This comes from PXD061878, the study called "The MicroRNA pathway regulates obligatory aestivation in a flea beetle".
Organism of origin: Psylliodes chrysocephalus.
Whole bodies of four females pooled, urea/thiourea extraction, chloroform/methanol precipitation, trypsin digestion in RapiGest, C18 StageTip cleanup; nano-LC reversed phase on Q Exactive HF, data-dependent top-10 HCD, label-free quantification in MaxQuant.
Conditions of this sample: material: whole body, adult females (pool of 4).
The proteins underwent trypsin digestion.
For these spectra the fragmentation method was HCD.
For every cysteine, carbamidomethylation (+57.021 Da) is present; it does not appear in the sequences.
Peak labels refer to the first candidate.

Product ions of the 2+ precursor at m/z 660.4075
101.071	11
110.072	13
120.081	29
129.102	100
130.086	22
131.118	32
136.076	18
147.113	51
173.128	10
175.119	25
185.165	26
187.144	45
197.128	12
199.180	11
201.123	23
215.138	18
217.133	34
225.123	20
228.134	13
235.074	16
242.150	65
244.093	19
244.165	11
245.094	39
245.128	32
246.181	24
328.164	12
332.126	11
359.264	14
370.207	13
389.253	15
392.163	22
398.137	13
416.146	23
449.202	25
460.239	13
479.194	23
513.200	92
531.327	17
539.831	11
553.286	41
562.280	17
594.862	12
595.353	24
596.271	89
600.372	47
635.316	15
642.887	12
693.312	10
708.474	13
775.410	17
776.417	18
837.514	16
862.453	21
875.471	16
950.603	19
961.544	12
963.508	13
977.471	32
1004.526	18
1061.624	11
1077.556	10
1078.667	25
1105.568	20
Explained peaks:
- 101.071: imm(Q)
- 110.072: imm(H)
- 129.102: y1-H2O
- 130.086: y1-NH3
- 147.113: y1
- 225.123: b2-NH3
- 242.150: b2
- 246.181: y2
- 359.264: y3
- 370.207: b3
- 539.831: y9++
- 594.862: y10-H2O++
- 595.353: y10-NH3++
- 708.474: y6
- 837.514: y7
- 950.603: y8
- 961.544: b8
- 1061.624: y9-NH3
- 1078.667: y9
Call: LQQLEHLVLVK
Conf.: confident
Formula: C61H106N16O16
Precursor error: +2.4 ppm
Matched intensity: 31%
Backbone bonds with an ion: 7 of 10
Protein's organism: Psylliodes chrysocephalus
Stretches of unproven order: L1-Q2, H6-V8